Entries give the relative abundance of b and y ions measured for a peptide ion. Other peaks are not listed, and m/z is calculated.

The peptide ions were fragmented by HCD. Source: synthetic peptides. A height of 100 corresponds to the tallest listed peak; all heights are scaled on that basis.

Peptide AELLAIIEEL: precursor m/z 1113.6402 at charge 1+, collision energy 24
> 314.1711 : 5 b3
> 390.1871 : 2 y3
> 427.2551 : 16 b4
> 498.2922 : 58 b5
> 503.2711 : 3 y4
> 611.3763 : 100 b6
> 616.3552 : 7 y5
> 687.3923 : 4 y6
> 724.4603 : 36 b7
> 800.4764 : 3 y7
> 853.5029 : 29 b8

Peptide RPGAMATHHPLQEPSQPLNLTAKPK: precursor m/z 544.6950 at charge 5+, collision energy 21
> 147.1128 : 1 y1
> 244.1656 : 6 y2
> 272.6763 : 2 y5++
> 292.6523 : 2 b6++
> 327.8746 : 6 y9+++
> 329.2183 : 4 y6++
> 343.1761 : 2 b7++
> 372.2605 : 2 y3
> 382.2197 : 6 b4
> 386.2398 : 8 y7++
> 390.5381 : 14 b11+++
> 411.7056 : 1 b8++
> 431.9224 : 46 y12+++
> 433.2243 : 29 b12+++
> 443.2976 : 8 y4
> 476.2385 : 100 b13+++
> 480.2350 : 17 b9++
> 491.3082 : 72 y9++
> 508.5894 : 19 b14+++
> 513.2602 : 6 b5
> 517.6227 : 5 y14+++
> 528.7614 : 3 b10++
> 537.6000 : 29 b15+++
> 544.3453 : 20 y5
> 555.3375 : 12 y10++
> 580.2863 : 57 b16+++
> 584.2973 : 3 b6
> 585.3035 : 24 b11++
> 587.6683 : 9 y16+++
> 598.8535 : 12 y11++
> 612.6371 : 6 b17+++
> 647.3799 : 93 y12++
> 649.3328 : 19 b12++
> 650.3318 : 10 b18+++
> 657.4294 : 11 y6
> 679.0410 : 5 y18+++
> 688.3462 : 7 b19+++
> 711.9012 : 15 y13++
> 712.7235 : 9 y19+++
> 713.8541 : 58 b13++
> 726.0408 : 1 b20+++
> 736.4026 : 10 y20+++
> 771.4723 : 40 y7
> 775.9305 : 12 y14++
> 780.0827 : 1 y21+++
> 805.8964 : 7 b15++
> 822.4039 : 2 b8
> 869.9257 : 14 b16++
> 959.4628 : 1 b9
> 981.6091 : 5 y9

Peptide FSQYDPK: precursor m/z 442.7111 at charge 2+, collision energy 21
> 147.1128 : 4 y1
> 235.1077 : 20 b2
> 244.1656 : 100 y2
> 325.6609 : 4 y5++
> 359.1925 : 3 y3
> 363.1663 : 7 b3
> 369.1768 : 2 y6++
> 522.2559 : 14 y4
> 526.2296 : 3 b4
> 641.2566 : 34 b5
> 650.3144 : 31 y5
> 737.3464 : 31 y6

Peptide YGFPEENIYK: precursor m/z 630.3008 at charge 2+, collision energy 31
> 147.1128 : 6 y1
> 221.0921 : 33 b2
> 310.1761 : 8 y2
> 368.1605 : 5 b3
> 423.2602 : 2 y3
> 446.7242 : 57 y7++
> 465.2133 : 1 b4
> 520.2584 : 14 y8++
> 537.3031 : 6 y4
> 666.3457 : 9 y5
> 795.3883 : 13 y6
> 892.4411 : 100 y7
> 950.4254 : 1 b8
> 1039.5095 : 6 y8
> 1096.5310 : 12 y9

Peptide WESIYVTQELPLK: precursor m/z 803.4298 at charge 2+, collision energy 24
> 147.1128 : 16 y1
> 260.1969 : 4 y2
> 316.1292 : 87 b2
> 357.2496 : 72 y3
> 403.1612 : 36 b3
> 470.3337 : 19 y4
> 516.2453 : 16 b4
> 545.8108 : 5 y9++
> 599.3763 : 12 y5
> 679.3086 : 14 b5
> 710.3901 : 5 y12++
> 727.4349 : 15 y6
> 778.3770 : 13 b6
> 828.4825 : 66 y7
> 927.5510 : 52 y8
> 1090.6143 : 100 y9
> 1136.5259 : 6 b9
> 1203.6984 : 23 y10
> 1249.6100 : 8 b10
> 1290.7303 : 85 y11
> 1419.7729 : 9 y12

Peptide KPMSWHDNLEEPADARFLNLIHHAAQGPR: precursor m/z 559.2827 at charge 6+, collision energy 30
> 175.1190 : 11 y1
> 226.1550 : 16 b2
> 272.1717 : 9 y2
> 329.1932 : 24 y3
> 368.6961 : 34 y7++
> 437.2256 : 68 y8++
> 441.7000 : 7 b7++
> 457.2518 : 21 y4
> 493.7676 : 22 y9++
> 498.7214 : 44 b8++
> 528.2889 : 18 y5
> 555.2635 : 64 b9++
> 567.6534 : 42 y15+++
> 599.3260 : 38 y6
> 605.9957 : 63 y16+++
> 607.3311 : 12 y11++
> 619.7848 : 78 b10++
> 626.6248 : 5 b16+++
> 629.6747 : 37 y17+++
> 662.0256 : 100 y18+++
> 684.3061 : 58 b11++
> 705.0399 : 13 y19+++
> 736.3849 : 33 y7
> 751.3566 : 10 b19+++
> 873.4438 : 12 y8